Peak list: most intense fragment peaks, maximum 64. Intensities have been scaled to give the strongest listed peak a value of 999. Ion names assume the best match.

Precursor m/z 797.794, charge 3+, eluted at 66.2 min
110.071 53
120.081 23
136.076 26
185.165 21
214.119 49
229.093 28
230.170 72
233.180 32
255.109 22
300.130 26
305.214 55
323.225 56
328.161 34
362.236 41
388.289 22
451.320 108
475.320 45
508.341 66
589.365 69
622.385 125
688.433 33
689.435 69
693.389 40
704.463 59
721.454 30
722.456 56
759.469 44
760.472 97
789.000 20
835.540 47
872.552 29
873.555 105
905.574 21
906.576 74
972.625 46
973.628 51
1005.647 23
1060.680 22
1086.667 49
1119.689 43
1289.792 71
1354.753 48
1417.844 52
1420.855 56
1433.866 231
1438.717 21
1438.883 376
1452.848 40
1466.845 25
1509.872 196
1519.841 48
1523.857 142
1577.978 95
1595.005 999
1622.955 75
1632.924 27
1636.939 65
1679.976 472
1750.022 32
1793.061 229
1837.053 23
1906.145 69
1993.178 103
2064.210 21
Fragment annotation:
m/z 451.320: y1
m/z 704.463: y4
m/z 1060.680: y7
m/z 1289.792: y9
m/z 1452.848: y10
m/z 1509.872: y11
m/z 1622.955: y12
m/z 1679.976: y13
m/z 1793.061: y14
m/z 1906.145: y15
m/z 1993.178: y16
m/z 2064.210: y17
m/z 214.119: b2
m/z 328.161: b3
m/z 300.130: int. NNA
m/z 136.076: imm(Y)
m/z 305.214: tag ion
Call: VNNASLIGLGYTQSLRPGVK[TMTpro] (confidence 98%)
Formula: C100[13C]7H180N28[15N]2O31; Monoisotopic mass: 2390.3606 Da; Backbone bonds with an ion: 13 of 19; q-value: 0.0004; From protein: Non-selective voltage-gated ion channel VDAC3 (Vdac3, Q9R1Z0); Location: 237-256; Neutral mass: 2390.360 Da; Order taken from the database: V1-N2, T12-Q13, S14-R16, P17-V19

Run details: The biological source of the sample is Rattus norvegicus. The sample: material: hippocampus; time: young adult (8 weeks old at start); tmt mix: ethanol gavage and water gavage rats; fraction: 16. Peptides were produced with trypsin as the protease. Spectra from Q Exactive HF.